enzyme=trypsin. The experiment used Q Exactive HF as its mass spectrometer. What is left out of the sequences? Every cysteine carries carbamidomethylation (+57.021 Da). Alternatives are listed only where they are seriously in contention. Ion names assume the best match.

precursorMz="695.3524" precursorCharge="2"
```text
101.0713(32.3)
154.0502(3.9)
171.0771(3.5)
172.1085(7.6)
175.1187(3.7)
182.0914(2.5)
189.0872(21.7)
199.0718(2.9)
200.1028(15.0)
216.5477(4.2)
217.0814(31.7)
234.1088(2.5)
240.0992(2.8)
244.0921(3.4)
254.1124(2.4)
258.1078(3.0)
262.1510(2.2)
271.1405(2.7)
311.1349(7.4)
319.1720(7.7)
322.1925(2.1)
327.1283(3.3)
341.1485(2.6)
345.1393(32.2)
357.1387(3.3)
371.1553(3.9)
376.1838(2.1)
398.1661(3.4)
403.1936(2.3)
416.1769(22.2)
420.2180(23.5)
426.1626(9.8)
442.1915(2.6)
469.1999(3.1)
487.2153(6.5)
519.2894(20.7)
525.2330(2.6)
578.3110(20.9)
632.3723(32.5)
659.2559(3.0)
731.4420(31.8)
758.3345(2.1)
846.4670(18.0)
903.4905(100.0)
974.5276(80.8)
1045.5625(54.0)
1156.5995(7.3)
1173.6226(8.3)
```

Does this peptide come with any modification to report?
No, nothing to report.

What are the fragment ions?
y1 at 175.1187 | y2 at 262.1510 | y3 at 319.1720 | y4 at 420.2180 | y5 at 519.2894 | y6 at 632.3723 | y7 at 731.4420 | y8 at 846.4670 | y9 at 903.4905 | y10 at 974.5276 | y11 at 1045.5625 | y12 at 1173.6226 | b2 at 217.0814 | b3 at 345.1393 | b4 at 416.1769 | b5 at 487.2153 | b7 at 659.2559 | b8 at 758.3345 | y4-NH3 at 403.1936 | y12-NH3 at 1156.5995 | y12-H2O++ at 578.3110 | b2-H2O at 199.0718 | b3-H2O at 327.1283 | b4-H2O at 398.1661 | b5-H2O at 469.1999 | a2 at 189.0872 | int QA-CO at 172.1085 | int QA at 200.1028 | int EQ-H2O at 240.0992 | int AGD at 244.0921 | int EQ at 258.1078 | int QAA at 271.1405 | imm Q at 101.0713

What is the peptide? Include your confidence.
SEQAAGDVIVTGSR (firm, 99%)

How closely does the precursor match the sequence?
Error +0.5 ppm vs. calculated m/z 695.3521.

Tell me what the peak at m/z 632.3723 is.
At m/z 632.3723: y6, corresponding to the last 6 residues (IVTGSR), charge 1+.